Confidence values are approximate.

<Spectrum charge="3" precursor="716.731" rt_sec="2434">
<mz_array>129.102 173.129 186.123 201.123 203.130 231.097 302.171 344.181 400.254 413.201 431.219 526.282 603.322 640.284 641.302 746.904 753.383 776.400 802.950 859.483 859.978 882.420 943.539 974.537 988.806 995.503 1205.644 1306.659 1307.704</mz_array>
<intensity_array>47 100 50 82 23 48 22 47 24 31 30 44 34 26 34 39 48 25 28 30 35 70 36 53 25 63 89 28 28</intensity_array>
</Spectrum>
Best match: SLTELIGKTPLLELSNYEK, probability 99%
Modifications: none
Molecular formula: C97H162N22O32
Calculated mass: 2147.1726 Da
Bonds covered: 9 of 18
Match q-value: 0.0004
Protein match: Cysteine synthase (cysK, A0A4P9CC48)
Position in protein: 7-25
Order taken from the database: S1-L2, I6-T9, P10-L11, S15-K19
Matched peaks:
m/z 129.102: y1-H2O
m/z 173.129: a2
m/z 186.123: internal GK
m/z 201.123: b2
m/z 231.097: internal TE
m/z 302.171: b3
m/z 344.181: internal LTE
m/z 400.254: internal IGKT
m/z 413.201: b4-H2O
m/z 431.219: b4
m/z 526.282: b5-H2O
m/z 603.322: y10++
m/z 640.284: y5
m/z 753.383: y6
m/z 802.950: y14++
m/z 859.483: y15++
m/z 859.978: y15++ iso1
m/z 882.420: y7
m/z 943.539: b9
m/z 974.537: y17++
m/z 995.503: y8
m/z 1205.644: y10

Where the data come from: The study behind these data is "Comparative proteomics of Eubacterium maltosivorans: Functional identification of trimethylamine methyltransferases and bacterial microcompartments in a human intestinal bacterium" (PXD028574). Organism: Eubacterium maltosivorans. Sample conditions: material: cells; medium: basal medium with 2.5 g/L peptone and 2.5 g/L yeast extract; treatment: betaine; dose: 20 mM; time: late exponential phase. Digestion protease: trypsin. Peptides were fragmented with HCD and the spectra were recorded on Orbitrap Exploris 480.